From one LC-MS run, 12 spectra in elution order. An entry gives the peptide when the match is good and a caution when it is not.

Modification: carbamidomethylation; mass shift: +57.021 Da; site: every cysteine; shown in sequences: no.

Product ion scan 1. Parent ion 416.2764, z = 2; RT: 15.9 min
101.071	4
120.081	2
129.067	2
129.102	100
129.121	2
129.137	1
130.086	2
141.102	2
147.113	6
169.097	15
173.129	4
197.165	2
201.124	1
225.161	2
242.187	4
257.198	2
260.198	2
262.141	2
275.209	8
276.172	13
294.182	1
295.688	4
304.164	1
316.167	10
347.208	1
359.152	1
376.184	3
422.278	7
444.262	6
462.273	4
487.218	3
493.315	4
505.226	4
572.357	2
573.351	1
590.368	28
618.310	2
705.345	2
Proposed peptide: no confident match
Observed mass: 830.538 Da

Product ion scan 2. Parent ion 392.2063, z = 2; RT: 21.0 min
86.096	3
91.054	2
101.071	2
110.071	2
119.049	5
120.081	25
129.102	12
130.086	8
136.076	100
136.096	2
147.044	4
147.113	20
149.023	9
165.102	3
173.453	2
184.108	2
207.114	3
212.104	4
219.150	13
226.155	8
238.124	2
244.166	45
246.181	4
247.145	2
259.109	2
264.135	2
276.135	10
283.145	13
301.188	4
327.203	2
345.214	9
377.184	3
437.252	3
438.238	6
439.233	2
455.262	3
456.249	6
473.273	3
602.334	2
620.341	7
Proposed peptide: YFTAGPK
Match probability: 99%
Also possible: nothing close
Molecular formula: C38H54N8O10
Theoretical neutral mass: 782.3963 Da
Explained intensity: 72%
Backbone bonds with an ion: 5 of 6
Observed mass: 782.398 Da
Identified fragments:
120.081	imm. F
129.102	y1-H2O
130.086	y1-NH3
136.076	imm. Y
147.113	y1
226.155	y2-H2O
244.166	y2
283.145	a2
301.188	y3
377.184	FTAG internal
455.262	y5-H2O
456.249	y5-NH3
473.273	y5
602.334	y6-H2O
620.341	y6

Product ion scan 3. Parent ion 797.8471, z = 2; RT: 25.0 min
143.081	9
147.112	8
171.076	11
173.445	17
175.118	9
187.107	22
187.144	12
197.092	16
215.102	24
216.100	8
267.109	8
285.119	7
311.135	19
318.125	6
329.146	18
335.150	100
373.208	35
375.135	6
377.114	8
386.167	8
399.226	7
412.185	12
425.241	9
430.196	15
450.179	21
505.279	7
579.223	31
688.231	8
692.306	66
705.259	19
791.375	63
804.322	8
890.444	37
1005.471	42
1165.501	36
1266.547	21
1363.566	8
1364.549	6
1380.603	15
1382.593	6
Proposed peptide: [+26.0157]-TSNTCDVVLEDCR
Match probability: 85%
Also possible: nothing close
Theoretical neutral mass: 1593.6763 Da
Explained intensity: 81%
Backbone bonds with an ion: 11 of 12
Observed mass: 1593.680 Da
Identified fragments:
175.118	y1
187.107	a2
197.092	b2-H2O
215.102	b2
216.100	NT internal
311.135	b3-H2O
318.125	y2-NH3
329.146	b3
335.150	y2
375.135	CDV internal
377.114	TCD internal
412.185	b4-H2O
430.196	b4
450.179	y3
579.223	y4
688.231	b6-NH3
692.306	y5
705.259	b6
791.375	y6
804.322	b7
890.444	y7
1005.471	y8
1165.501	y9
1266.547	y10
1363.566	y11-NH3
1380.603	y11

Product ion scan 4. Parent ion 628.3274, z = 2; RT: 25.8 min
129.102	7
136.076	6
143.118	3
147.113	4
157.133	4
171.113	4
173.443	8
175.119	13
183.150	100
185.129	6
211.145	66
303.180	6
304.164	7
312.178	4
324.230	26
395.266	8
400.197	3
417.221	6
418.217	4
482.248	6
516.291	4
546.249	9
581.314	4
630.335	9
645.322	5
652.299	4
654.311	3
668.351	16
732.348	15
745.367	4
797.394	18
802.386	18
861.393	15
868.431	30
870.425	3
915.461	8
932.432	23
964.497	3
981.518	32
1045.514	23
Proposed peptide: [+26.0157]-AILAESVSM[+15.9949]HR
Match probability: 85%
Also possible: nothing close
Theoretical neutral mass: 1254.6391 Da
Explained intensity: 79%
Backbone bonds with an ion: 8 of 10
Observed mass: 1254.640 Da
Identified fragments:
157.133	LA-CO internal
175.119	y1
183.150	a2
185.129	LA internal
211.145	b2
312.178	y2
324.230	b3
395.266	b4
482.248	y4-CH4SO
546.249	y4
581.314	y5-CH4SO
645.322	y5
668.351	y6-CH4SO
732.348	y6
797.394	y7-CH4SO
861.393	y7
868.431	y8-CH4SO
932.432	y8
981.518	y9-CH4SO
1045.514	y9

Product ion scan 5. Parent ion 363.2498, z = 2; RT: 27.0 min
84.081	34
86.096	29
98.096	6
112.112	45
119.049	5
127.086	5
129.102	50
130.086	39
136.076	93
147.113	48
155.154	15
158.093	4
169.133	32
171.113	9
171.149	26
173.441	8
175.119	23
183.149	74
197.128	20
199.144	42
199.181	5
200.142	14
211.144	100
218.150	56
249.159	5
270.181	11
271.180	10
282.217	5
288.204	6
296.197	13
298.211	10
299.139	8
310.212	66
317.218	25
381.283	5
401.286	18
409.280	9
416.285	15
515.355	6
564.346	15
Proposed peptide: [+26.0157]-LAVVVAK
Match probability: 90%
Also possible: nothing close
Theoretical neutral mass: 724.4847 Da
Explained intensity: 70%
Backbone bonds with an ion: 5 of 6
Observed mass: 724.485 Da
Identified fragments:
84.081	imm. K-NH3
86.096	imm. L/I
112.112	a1
129.102	y1-H2O
130.086	y1-NH3
147.113	y1
171.113	AV internal
171.149	VV-CO internal
183.149	a2
199.144	VV internal
211.144	b2
218.150	y2
270.181	AVV internal
282.217	a3
298.211	VVV internal
310.212	b3
317.218	y3
381.283	a4
409.280	b4
416.285	y4
515.355	y5

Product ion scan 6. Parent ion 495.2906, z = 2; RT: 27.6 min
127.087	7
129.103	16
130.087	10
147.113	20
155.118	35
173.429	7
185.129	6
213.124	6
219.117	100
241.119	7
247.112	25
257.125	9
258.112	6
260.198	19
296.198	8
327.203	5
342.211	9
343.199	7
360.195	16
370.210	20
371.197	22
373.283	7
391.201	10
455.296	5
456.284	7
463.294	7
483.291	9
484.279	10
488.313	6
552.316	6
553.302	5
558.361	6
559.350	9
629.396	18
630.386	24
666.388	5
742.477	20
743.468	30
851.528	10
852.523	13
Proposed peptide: M[+15.9949]VIAAN[+0.9840]IIK
Match probability: 98%
Also possible: nothing close
Molecular formula: C44H80N10O13S
Theoretical neutral mass: 988.5627 Da
Explained intensity: 59%
Backbone bonds with an ion: 7 of 8
Observed mass: 988.567 Da
Identified fragments:
129.103	y1-H2O
130.087	y1-NH3
147.113	y1
185.129	IA internal
219.117	a2
247.112	b2
260.198	y2
296.198	b3-CH4SO
360.195	b3
371.197	IAAN[+0.9840] internal
373.283	y3
463.294	precursor-CH4SO^2
488.313	y4
553.302	b6-CH4SO
559.350	y5
630.386	y6
666.388	b7-CH4SO
743.468	y7

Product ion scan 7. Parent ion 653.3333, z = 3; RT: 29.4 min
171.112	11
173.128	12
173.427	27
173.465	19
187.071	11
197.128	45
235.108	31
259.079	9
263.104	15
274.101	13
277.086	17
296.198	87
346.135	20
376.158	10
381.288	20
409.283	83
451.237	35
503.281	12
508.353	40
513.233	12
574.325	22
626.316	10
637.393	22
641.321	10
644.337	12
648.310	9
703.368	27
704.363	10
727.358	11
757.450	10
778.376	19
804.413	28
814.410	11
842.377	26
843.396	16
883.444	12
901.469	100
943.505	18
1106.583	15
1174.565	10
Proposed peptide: [+26.0157]-LGVIVEM[+15.9949]SGEPTEANLEK
Match probability: 90%
Also possible: nothing close
Theoretical neutral mass: 1956.9714 Da
Explained intensity: 65%
Backbone bonds with an ion: 11 of 17
Observed mass: 1956.978 Da
Identified fragments:
187.071	GE internal
197.128	b2
277.086	EM[+15.9949] internal
296.198	b3
376.158	VEM[+15.9949] internal
381.288	a4
409.283	b4
451.237	y8^2
503.281	y4
508.353	b5
513.233	PTEAN internal
574.325	y5
626.316	PTEANL internal
637.393	b6
703.368	y6
804.413	y7
883.444	y8-H2O
901.469	y8
1174.565	y11

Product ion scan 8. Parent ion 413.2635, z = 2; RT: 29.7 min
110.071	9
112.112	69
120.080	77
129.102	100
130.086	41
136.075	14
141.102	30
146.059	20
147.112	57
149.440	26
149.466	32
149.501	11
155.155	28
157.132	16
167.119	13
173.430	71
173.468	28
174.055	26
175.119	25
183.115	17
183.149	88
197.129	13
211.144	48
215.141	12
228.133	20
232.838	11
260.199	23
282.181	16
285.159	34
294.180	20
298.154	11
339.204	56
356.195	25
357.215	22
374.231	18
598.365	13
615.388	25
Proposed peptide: [+26.0157]-IAAGLNLK
Match probability: 90%
Also possible: nothing close
Theoretical neutral mass: 824.5120 Da
Explained intensity: 53%
Backbone bonds with an ion: 5 of 7
Observed mass: 824.512 Da
Identified fragments:
112.112	a1
129.102	y1-H2O
130.086	y1-NH3
147.112	y1
183.149	a2
211.144	b2
260.199	y2
282.181	b3
285.159	GLN internal
339.204	b4
356.195	AGLN internal
357.215	y3-NH3
598.365	y6-NH3
615.388	y6

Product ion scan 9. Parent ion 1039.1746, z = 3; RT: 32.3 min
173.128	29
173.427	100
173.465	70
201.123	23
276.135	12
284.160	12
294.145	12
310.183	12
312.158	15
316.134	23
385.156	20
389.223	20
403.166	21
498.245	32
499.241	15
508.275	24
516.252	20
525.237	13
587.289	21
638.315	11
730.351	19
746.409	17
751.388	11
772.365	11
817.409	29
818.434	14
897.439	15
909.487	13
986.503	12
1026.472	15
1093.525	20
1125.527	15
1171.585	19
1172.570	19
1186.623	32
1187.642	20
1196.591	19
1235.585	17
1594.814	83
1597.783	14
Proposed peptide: [+42.0106]-LCSLAVSLGDTETLIQHPASM[+15.9949]THSPYTK
Match probability: 35%
Also possible: nothing close
Observed mass: 3114.502 Da
Identified fragments:
316.134	b2
385.156	b3-H2O
403.166	b3
498.245	b4-H2O
508.275	y4
516.252	b4
525.237	y9-H2O^2
587.289	b5
1171.585	y11-CH4SO
1235.585	y11

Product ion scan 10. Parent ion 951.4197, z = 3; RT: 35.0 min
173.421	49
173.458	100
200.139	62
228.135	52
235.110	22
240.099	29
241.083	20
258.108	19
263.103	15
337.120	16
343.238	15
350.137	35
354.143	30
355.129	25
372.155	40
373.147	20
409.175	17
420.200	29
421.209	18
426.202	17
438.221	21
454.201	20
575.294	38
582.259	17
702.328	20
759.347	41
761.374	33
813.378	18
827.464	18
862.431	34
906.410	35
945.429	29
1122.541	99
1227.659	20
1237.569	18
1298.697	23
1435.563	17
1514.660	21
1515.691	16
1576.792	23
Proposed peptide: no peptide assigned
Observed mass: 2851.237 Da

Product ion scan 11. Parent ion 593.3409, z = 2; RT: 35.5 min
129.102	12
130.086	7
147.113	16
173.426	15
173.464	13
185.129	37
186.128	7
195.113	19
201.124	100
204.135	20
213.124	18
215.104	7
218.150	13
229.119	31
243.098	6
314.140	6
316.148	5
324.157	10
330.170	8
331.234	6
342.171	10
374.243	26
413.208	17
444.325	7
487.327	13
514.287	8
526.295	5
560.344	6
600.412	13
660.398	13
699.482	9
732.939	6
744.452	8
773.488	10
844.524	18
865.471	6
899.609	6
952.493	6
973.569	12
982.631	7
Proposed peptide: [+26.0157]-VSEALTDLIAK
Match probability: 85%
Also possible: nothing close
Theoretical neutral mass: 1184.6653 Da
Explained intensity: 64%
Backbone bonds with an ion: 8 of 10
Observed mass: 1184.667 Da
Identified fragments:
130.086	y1-NH3
147.113	y1
185.129	a2
195.113	b2-H2O
201.124	y2-NH3
213.124	b2
218.150	y2
229.119	DL internal
324.157	b3-H2O
330.170	LTD internal
331.234	y3
342.171	b3
413.208	b4
444.325	y4
526.295	b5
660.398	y6
773.488	y7
844.524	y8
973.569	y9

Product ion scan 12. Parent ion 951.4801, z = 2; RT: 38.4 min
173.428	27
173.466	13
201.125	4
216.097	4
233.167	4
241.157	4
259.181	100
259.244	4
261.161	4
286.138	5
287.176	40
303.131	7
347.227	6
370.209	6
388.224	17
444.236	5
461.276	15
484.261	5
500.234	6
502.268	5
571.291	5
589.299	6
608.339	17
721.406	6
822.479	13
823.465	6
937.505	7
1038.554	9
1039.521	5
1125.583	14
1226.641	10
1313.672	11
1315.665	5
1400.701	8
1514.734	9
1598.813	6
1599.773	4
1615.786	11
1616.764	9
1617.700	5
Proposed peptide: [+26.0157]-FLTNSSTSTDTLFNSIK
Match probability: 80%
Also possible: nothing close
Observed mass: 1900.946 Da
Identified fragments:
201.125	SI internal
216.097	TN internal
233.167	LF-CO internal
259.181	a2
261.161	LF internal
287.176	b2
303.131	TNS internal
347.227	y3
370.209	b3-H2O
388.224	b3
461.276	y4
484.261	b4-H2O
502.268	b4
571.291	b5-H2O
589.299	b5
608.339	y5
822.479	y7
937.505	y8
1038.554	y9
1125.583	y10
1226.641	y11
1313.672	y12
1400.701	y13
1514.734	y14
1615.786	y15

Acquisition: The sample analysed here came from Fusobacterium nucleatum subsp. nucleatum ATCC 23726. Experimental condition: strain: ATCC 23726. The enzyme used for digestion was trypsin. Acquired on Orbitrap Fusion with HCD.